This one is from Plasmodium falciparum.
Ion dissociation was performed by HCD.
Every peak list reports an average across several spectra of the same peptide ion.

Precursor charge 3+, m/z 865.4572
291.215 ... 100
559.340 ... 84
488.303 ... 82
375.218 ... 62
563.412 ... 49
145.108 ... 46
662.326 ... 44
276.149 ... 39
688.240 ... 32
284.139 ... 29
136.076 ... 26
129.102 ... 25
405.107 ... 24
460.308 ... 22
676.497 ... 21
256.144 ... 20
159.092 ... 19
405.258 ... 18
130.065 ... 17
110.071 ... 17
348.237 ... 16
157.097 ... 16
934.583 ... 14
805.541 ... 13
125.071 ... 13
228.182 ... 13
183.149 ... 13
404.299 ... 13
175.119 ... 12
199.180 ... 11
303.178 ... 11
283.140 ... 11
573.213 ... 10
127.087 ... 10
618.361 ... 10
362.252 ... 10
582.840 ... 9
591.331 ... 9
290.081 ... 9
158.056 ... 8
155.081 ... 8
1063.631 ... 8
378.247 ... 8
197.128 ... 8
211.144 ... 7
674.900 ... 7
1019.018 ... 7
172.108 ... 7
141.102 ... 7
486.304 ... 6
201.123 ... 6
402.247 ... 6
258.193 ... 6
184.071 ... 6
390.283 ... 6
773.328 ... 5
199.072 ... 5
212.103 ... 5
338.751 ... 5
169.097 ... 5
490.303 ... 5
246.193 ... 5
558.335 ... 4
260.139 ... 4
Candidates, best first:
* [iTRAQ4plex]-MVLAPWC[Carbamidomethyl]EDIATEEEIK[iTRAQ4plex]K[iTRAQ4plex] [99%]
Monoisotopic mass: 2593.3497 Da
Share of listed intensity explained: 63%
Bond coverage: 13 of 17
Protein: Proline--tRNA ligase (proRS, Q8I5R7)
Protein positions: 674-691
Peak annotations: 291.215: y1, 563.412: y2, 676.497: y3, 338.751: y3++, 805.541: y4, 934.583: y5, 1063.631: y6, 582.840: y7++, 618.361: y8++, 674.900: y9++, 276.149: b1, 375.218: b2, 488.303: b3, 559.340: b4, 460.308: a3, 141.102: AP-CO internal, 169.097: AP internal, 256.144: PW-CO internal, 284.139: PW internal, 290.081: C[Carbamidomethyl]E internal, 405.107: C[Carbamidomethyl]ED internal, 573.213: PWC[Carbamidomethyl]E internal, 688.240: PWC[Carbamidomethyl]ED internal, 159.092: Imm-W, 145.108: whole tag